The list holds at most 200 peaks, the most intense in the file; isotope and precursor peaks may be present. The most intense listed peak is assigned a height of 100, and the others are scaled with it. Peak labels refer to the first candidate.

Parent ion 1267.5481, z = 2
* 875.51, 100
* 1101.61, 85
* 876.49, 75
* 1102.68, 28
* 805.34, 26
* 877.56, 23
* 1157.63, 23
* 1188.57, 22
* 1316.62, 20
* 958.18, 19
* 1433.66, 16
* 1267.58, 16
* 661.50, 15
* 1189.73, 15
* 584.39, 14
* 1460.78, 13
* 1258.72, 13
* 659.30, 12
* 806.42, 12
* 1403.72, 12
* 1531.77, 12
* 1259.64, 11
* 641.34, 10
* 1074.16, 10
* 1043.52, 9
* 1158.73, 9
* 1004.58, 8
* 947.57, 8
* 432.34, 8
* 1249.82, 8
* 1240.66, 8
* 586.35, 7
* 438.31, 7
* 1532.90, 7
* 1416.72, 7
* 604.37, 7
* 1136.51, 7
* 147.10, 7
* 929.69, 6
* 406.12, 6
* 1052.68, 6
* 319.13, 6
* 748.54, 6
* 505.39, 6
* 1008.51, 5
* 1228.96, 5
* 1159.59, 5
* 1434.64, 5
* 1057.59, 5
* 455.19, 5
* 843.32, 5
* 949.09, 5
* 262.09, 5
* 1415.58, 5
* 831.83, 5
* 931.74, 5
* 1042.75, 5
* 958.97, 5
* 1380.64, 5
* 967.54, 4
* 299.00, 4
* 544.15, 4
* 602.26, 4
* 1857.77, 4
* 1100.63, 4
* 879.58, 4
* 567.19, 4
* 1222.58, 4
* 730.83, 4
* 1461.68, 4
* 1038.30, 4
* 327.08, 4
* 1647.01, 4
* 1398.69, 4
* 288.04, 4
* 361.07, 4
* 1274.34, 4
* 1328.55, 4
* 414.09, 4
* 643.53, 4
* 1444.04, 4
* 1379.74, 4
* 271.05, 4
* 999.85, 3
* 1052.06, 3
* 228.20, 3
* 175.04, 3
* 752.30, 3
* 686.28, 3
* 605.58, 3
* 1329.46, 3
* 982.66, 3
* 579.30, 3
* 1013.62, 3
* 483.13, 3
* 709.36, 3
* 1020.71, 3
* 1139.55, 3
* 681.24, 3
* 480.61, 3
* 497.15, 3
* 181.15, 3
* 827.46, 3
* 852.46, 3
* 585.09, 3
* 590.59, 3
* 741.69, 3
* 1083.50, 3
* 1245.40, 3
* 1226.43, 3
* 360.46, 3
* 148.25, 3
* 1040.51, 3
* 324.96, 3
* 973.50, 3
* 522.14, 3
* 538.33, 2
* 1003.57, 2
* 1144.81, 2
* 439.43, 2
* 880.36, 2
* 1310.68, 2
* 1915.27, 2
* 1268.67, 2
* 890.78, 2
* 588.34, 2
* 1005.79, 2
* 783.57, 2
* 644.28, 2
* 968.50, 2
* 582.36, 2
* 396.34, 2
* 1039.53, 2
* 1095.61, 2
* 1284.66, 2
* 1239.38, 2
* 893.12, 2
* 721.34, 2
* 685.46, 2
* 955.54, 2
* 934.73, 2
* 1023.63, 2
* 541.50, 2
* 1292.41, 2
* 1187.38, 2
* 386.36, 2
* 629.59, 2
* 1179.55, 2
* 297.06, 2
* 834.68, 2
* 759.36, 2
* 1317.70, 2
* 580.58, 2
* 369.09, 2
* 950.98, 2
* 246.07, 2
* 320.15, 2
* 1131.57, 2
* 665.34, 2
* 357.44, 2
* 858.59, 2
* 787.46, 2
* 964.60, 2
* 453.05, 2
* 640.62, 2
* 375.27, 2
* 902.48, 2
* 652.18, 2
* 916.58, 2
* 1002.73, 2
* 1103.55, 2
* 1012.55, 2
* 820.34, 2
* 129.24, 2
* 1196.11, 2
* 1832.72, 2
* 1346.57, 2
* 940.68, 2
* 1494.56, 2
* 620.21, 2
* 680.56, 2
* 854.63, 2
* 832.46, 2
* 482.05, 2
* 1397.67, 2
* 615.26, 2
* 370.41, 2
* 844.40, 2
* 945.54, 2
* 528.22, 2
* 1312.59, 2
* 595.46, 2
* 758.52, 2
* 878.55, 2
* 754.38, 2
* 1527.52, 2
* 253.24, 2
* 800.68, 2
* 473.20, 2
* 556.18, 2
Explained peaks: y1 at 147.10, b3-H2O at 228.20, y3 at 319.13, b5 at 432.34, y6-H2O at 586.35, b7-H2O at 602.26, y6 at 604.37, b8-H2O at 659.30, y7 at 661.50, y8 at 748.54, y9 at 805.34, y9 M+1 at 806.42, y10 at 876.49, y10 M+1 at 877.56, y11 at 947.57, y23(2+) at 958.18, b11 at 1003.57, y12 at 1004.58, y13 at 1101.61, y13 M+1 at 1102.68, y14 at 1188.57, y14 M+1 at 1189.73, precursor-H2O(2+) at 1258.72, y15 at 1259.64, y16 at 1316.62, y16 M+1 at 1317.70, b16-H2O at 1328.55, b16-H2O M+1 at 1329.46, b16 at 1346.57, y17 at 1403.72, b17-H2O at 1415.58, b17-NH3 at 1416.72, b17 at 1433.66, b17 M+1 at 1434.64, y18 at 1460.78, y18 M+1 at 1461.68, y19 at 1531.77, y19 M+1 at 1532.90
Call: SGTADSTGPNDAGSGASPGAAGSGPTSGDK (very high, 99%)
Modified residues: none
Formula: C98H156N32O47
Monoisotopic mass: 2533.0801 Da
Precursor error: +0.6 ppm
Explained intensity: 45%
Backbone bonds with an ion: 18 of 29
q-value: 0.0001
Protein match: Lipoprotein (BK022_19485, A0A1S1P2C3)
Taxon: Methylorubrum extorquens
Precursor neutral mass: 2533.082 Da
Order taken from the database: S1-D5, S6-T7, G8-D11, P25-S27, G28-D29

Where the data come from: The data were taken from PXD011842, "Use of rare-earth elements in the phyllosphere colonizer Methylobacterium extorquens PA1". Taxonomy: Methylorubrum extorquens PA1. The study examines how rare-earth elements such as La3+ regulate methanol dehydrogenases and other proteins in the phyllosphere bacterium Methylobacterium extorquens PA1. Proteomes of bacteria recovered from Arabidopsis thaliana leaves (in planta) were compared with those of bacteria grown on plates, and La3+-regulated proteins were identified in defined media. The sample: strain: PA1; material: bacterial cells. Digested with trypsin. The peptide ions were fragmented by HCD; the mass spectrometer was Orbitrap Fusion. The fragment scans are low resolution (about ±0.5 m/z).